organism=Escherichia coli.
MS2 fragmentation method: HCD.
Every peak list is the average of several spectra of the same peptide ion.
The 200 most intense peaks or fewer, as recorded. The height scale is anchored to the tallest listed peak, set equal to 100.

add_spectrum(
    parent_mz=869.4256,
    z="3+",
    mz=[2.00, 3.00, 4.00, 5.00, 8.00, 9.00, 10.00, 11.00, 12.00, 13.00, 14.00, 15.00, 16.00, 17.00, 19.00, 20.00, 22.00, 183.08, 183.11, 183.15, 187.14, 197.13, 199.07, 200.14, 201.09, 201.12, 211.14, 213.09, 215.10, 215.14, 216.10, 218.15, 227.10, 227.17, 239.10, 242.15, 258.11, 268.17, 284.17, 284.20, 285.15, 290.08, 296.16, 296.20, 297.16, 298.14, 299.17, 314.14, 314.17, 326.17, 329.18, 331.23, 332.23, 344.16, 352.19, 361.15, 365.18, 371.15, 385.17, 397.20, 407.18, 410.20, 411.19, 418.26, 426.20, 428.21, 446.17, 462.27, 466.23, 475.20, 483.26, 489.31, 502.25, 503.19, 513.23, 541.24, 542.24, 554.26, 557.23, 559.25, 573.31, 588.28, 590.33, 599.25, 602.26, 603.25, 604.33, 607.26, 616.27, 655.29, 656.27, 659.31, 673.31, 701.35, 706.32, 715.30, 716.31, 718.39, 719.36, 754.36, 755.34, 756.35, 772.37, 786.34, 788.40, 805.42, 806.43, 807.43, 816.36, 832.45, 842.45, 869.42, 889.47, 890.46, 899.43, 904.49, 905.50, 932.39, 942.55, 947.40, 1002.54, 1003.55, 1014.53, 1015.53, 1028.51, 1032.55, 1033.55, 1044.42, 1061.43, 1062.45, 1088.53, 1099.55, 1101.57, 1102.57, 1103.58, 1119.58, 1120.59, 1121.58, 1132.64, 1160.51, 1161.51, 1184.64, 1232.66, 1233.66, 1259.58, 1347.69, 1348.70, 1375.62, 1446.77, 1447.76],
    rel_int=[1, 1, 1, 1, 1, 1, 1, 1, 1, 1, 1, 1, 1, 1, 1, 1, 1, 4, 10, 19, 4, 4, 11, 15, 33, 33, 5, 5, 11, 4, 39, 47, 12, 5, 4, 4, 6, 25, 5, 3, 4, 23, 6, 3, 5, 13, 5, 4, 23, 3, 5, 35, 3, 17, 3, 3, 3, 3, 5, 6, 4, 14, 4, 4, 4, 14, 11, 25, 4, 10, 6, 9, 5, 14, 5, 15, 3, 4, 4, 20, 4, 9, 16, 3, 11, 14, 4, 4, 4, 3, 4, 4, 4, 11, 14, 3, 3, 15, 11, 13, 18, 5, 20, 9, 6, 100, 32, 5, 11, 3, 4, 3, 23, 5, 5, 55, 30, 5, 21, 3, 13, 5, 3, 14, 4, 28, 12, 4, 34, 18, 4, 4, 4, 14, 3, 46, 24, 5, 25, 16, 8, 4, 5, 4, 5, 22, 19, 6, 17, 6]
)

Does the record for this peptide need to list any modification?
Yes, the peptide is modified: carbamidomethylation on C9.

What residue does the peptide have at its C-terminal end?
Lysine (K)

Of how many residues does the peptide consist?
The peptide has 24 residues.

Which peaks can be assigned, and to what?
805.42 y7 | 904.49 y8 | 218.15 y2 | 1119.58 y10 | 216.10 int SQ | 331.23 y3 | 1061.43 b10 | 201.12 y2-17 | 201.09 b2 | 806.43 y7 13C | 905.50 y8 13C | 1032.55 y9 | 462.27 y4 | 1120.59 y10 13C | 314.17 b3 | 290.08 int C(cam)E | 1347.69 y12 | 559.25 b5 | 772.37 b8 | 1348.70 y12 13C | 755.34 b8-17 | 1062.45 b10 13C | 344.16 int SQQ | 1446.77 y13 | 1160.51 b11 | 590.33 y5 | 541.24 b5-18 | 200.14 y2-18 | 718.39 y6 | 428.21 b4 | 1015.53 y9-17 | 410.20 b4-18 | 1102.57 y10-17 | 754.36 b8-18 | 1033.55 y9 13C | 215.10 int VD | 446.17 int GVC(cam)E | 475.20 int SQQM | 588.28 a6 | 1161.51 b11 13C | 788.40 y7-17 | 1447.76 y13 13C | 296.16 b3-18 | 932.39 b9 | 807.43 y7 13C2 | 329.18 int LSQ | 1232.66 y11 | 299.17 int AIN | 756.35 b8-17 13C | 1121.58 y10 13C2 | 1259.58 b12 | 573.31 y5-17 | 616.27 b6 | 1044.42 b10-17 | 1233.66 y11 13C | 1101.57 y10-18 | 656.27 b7-17 | 183.08 b2-18 | 411.19 b4-17 | 1014.53 y9-18 | 599.25 b6-17 | 869.42 precursor^3+ | 1103.58 y10-17 13C | 332.23 y3 13C | 542.24 b5-18 13C | 655.29 b7-18

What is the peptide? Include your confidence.
EAINMGGVC(cam)EVVDLSQVSQQMLAK - 0.99